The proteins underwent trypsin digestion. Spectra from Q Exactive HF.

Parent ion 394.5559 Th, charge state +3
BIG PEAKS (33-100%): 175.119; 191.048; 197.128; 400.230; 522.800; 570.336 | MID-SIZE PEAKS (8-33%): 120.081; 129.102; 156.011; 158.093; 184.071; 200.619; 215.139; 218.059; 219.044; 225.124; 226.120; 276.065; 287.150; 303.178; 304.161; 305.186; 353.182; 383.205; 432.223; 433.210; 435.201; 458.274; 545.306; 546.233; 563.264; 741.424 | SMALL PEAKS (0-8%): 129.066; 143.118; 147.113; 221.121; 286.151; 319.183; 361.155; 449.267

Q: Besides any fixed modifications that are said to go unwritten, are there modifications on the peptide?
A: No, there is none to report.

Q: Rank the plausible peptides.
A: HFRPVIEQR
How sure: 99%

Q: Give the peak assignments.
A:
- 120.08: immonium F
- 158.09: y1-NH3
- 175.12: y1
- 221.12: b3 2+
- 286.15: y2-NH3
- 303.18: y2
- 319.18: b5 2+
- 432.22: y3
- 449.27: y7 2+
- 522.80: y8 2+
- 545.31: y4
- 741.42: y6

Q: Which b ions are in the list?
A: b3 and b5.